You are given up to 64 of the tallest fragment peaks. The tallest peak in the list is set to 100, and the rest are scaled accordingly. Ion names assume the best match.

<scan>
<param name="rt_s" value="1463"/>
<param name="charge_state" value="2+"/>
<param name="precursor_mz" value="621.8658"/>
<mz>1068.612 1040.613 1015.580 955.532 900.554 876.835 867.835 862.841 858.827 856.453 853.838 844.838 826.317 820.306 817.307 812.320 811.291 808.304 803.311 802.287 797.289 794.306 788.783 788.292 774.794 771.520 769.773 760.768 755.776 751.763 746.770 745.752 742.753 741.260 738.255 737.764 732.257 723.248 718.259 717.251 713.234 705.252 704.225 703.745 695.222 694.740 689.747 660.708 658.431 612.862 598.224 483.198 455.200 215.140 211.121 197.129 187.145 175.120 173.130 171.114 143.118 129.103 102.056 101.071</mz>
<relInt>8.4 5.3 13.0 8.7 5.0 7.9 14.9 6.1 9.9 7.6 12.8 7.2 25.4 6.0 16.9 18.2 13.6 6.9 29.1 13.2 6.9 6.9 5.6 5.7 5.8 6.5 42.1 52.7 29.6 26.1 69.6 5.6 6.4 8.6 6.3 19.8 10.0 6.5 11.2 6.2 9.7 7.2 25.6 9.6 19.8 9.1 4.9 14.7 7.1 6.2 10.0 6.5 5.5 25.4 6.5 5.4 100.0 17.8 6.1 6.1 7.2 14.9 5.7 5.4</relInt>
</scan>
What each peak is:
y1	175.120
y6	658.431
y7	771.520
y8	900.554
y9	1015.580
b8	856.453
b9	955.532
b10	1068.612
b2-NH3	211.121
b4-NH3	455.200
a10	1040.613
parent-H2O^2+	612.862
Imm-E	102.056
First choice: ARDELTLGVLR
Probability: 0.90
Modified residues: none
Molecular formula: C53H95N17O17
Theoretical neutral mass: 1241.7092 Da
Precursor mass error: +6.3 ppm
Backbone bonds with an ion: 7 of 10
Observed mass: 1241.717 Da

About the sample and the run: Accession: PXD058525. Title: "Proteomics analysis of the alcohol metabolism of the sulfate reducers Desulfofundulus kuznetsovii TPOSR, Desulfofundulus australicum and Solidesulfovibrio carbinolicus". Sample details: material: cells; genotype: wild type; treatment: electron donor: ethanol; dose: 20 mM; medium: sulfate basal medium with cobalt and vitamin B12; time: mid-exponential phase. Proteins were cut into peptides with trypsin. Mass spectrometer Orbitrap Exploris 480, fragmentation HCD.